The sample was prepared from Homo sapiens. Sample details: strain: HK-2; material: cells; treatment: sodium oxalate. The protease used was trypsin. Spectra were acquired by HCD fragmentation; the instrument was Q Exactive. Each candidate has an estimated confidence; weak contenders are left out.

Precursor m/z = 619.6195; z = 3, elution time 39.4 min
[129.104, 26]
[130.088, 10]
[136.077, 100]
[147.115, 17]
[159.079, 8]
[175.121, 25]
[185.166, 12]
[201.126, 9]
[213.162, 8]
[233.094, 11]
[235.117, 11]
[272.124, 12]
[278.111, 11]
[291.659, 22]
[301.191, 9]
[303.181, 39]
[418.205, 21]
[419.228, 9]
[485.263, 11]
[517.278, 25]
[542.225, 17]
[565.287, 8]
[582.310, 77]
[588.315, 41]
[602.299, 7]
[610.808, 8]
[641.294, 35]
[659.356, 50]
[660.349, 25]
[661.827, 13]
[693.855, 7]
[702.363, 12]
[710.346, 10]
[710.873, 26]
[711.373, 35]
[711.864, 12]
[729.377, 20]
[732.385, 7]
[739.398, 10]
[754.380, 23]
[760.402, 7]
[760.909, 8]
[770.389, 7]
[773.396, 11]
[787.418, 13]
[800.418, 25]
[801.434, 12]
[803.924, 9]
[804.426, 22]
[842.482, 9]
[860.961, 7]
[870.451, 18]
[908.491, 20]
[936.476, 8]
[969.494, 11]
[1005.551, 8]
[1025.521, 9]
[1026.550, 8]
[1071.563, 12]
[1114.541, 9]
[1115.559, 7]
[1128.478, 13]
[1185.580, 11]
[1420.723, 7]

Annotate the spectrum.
{"136.08": "imm. Y", "175.12": "y1", "272.12": "internal EAA", "291.66": "y4++", "565.29": "y4-NH3", "582.31": "y4", "661.83": "y11++", "710.35": "y12++", "729.38": "y5", "800.42": "y6", "1114.54": "y9", "1185.58": "y10"}

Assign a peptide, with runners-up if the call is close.
YNC[Carbamidomethyl]PHANEAAFPFYR
Confidence: 99%
Other contenders: none

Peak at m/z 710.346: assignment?
m/z 710.346 is y12++: the last 12 residues (PHANEAAFPFYR), charge 2+.

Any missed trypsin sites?
No missed cleavages.

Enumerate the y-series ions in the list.
y1, y4, y5, y6, y9, y10, y11 and y12.

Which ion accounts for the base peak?
At m/z 136.077 the ion is imm. Y, which denotes the immonium ion of tyrosine.